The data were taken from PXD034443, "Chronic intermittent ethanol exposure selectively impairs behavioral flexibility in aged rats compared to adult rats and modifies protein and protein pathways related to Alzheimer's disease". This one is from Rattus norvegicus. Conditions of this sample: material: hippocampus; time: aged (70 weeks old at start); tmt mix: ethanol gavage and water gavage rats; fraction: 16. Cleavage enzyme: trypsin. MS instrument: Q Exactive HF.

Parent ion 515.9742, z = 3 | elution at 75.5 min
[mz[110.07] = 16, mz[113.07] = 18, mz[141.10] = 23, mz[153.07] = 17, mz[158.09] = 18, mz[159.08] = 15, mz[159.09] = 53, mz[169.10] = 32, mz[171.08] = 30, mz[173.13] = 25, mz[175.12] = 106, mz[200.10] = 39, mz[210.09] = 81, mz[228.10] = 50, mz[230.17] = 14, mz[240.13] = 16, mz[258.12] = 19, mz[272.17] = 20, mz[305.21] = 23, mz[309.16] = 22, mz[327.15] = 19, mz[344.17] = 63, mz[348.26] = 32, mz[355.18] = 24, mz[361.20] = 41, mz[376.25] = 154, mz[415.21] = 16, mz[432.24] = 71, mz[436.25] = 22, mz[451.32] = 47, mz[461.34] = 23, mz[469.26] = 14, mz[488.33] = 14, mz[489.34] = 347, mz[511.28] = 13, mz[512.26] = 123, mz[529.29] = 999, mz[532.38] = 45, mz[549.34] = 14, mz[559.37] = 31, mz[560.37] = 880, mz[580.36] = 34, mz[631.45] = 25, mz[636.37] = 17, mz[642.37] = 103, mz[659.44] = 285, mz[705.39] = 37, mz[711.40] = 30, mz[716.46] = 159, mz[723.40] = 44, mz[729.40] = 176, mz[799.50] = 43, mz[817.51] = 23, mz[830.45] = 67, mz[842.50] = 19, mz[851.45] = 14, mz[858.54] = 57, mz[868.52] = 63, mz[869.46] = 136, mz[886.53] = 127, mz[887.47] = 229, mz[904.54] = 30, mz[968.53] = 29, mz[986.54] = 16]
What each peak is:
y4	529.29
b3	560.37
b2	489.34
b4	659.44
y8	887.47
y6	729.40
b5	716.46
b1	376.25
y8-18	869.46
b7-18	886.53
y4-17	512.26
y1	175.12
y5	642.37
y3	432.24
y7	830.45
y2-17	344.17
immonium W	159.09
a3	532.38
b6-18	799.50
y2	361.20
internal PA	169.10
a1	348.26
b7	904.54
y9-18	968.53
a4	631.45
internal PAW	355.18
b6	817.51
a2	461.34
internal PA-28	141.10
tag ion	305.21
internal AW	258.12
y1-17	158.09
y9	986.54
y3-17	415.21
internal GT	159.08
y4-18	511.28
Putative peptide: (+304.21)-ALAVGTSIPAWR (very strong, 99%)
Molecular formula: C65[13C]7H117N17[15N]2O18
Theoretical neutral mass: 1544.9000 Da
Precursor mass error: +0.5 ppm
Explained intensity: 85%
Bonds covered: 11 of 11
Protein: Family with sequence similarity 171, member A2 (Fam171a2, D3ZT47)
Protein's organism: Rattus norvegicus
Measured neutral mass: 1544.901 Da
Residues whose order the peaks leave open: none